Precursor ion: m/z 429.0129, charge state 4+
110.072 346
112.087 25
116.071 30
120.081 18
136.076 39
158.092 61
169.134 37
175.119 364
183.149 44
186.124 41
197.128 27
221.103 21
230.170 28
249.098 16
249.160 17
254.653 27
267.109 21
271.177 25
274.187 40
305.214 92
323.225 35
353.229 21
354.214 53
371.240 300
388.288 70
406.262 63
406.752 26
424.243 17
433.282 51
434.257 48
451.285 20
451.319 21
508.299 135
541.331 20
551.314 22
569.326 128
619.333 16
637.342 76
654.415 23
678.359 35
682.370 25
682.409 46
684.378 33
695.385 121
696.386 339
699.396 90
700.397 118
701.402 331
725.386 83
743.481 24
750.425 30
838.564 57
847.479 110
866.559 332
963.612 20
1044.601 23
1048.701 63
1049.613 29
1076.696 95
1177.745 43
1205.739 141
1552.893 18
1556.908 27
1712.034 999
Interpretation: (tmtpro)-EK(tmtpro)PIEHPVR, probability 99%
PTMs: a TMTpro tag on the N-terminus and a TMTpro tag on K2; Monoisotopic mass: 1712.0230 Da; Error: -0.3 ppm; Cleavages seen: 8 of 8; Source protein: Transmembrane 9 superfamily member (LOC103062787, A0A9F2Q4J5); Location: 445-453; Taxon: Python bivittatus; Observed mass: 1712.022 Da; Order not shown by the fragments: none
Fragment ions: 110.072: immonium H | 112.087: immonium R-NH3 | 158.092: y(1)-NH3+ | 169.134: int PV-CO | 175.119: y(1)+ | 186.124: y(3)++ | 197.128: int PV | 249.098: int EH-H2O | 254.653: y(4)++ | 267.109: int EH | 274.187: y(2)+ | 305.214: tag ion | 353.229: y(3)-H2O+ | 354.214: y(3)-NH3+ | 371.240: y(3)+ | 406.262: a(1)+ | 424.243: y(7)++ | 434.257: b(1)+ | 508.299: y(4)+ | 619.333: y(5)-H2O+ | 637.342: y(5)+ | 750.425: y(6)+ | 838.564: a(2)+ | 847.479: y(7)+ | 866.559: b(2)+ | 963.612: b(3)+ | 1048.701: a(4)+ | 1076.696: b(4)+ | 1177.745: a(5)+ | 1205.739: b(5)+

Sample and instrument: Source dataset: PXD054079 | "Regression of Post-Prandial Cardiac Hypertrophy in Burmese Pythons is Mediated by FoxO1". The biological material was derived from Python bivittatus. Enzyme used for proteolysis: trypsin. Mass spectrometer: Q Exactive HF-X. Where isotope peaks gave a fragment's charge, it was converted to its singly charged m/z.